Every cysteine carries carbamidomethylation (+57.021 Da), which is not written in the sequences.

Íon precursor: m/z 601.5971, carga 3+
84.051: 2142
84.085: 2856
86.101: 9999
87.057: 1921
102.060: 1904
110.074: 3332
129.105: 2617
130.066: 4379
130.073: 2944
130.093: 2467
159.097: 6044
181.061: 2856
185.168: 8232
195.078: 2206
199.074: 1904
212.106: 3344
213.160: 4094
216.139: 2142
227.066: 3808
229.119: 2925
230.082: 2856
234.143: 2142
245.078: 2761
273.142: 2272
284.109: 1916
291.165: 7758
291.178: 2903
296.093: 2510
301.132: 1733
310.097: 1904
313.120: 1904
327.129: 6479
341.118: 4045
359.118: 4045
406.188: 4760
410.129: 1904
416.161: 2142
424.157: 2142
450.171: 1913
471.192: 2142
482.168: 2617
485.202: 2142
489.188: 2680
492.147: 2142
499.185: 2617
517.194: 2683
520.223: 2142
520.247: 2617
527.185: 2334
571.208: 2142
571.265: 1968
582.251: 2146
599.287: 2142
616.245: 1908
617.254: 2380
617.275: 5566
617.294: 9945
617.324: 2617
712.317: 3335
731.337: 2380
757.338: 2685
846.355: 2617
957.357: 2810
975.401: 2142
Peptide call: LVEDNWAEDNPNDGSK 99%
Mods: none
Monoisotopic mass: 1801.7755 Da
Precursor mass error: -3.3 ppm
Measured neutral mass: 1801.769 Da
Residues the ladder does not order: L1-V2, E3-N5, S15-K16
Interpreted peaks: 87.057 (imm(N)), 129.105 (y1-H2O), 185.168 (a2), 213.160 (b2), 216.139 (y2-H2O), 234.143 (y2), 291.165 (y3), 327.129 (internal-DNP), 359.118 (internal-EDN), 406.188 (y4), 416.161 (internal-DNW), 520.247 (y5), 571.265 (b5), 599.287 (y6-H2O), 617.294 (y6), 731.337 (y7), 757.338 (b6), 846.355 (y8), 957.357 (y9-H2O), 975.401 (y9)

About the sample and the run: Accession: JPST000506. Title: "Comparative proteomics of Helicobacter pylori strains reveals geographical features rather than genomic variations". Protein cleavage by trypsin.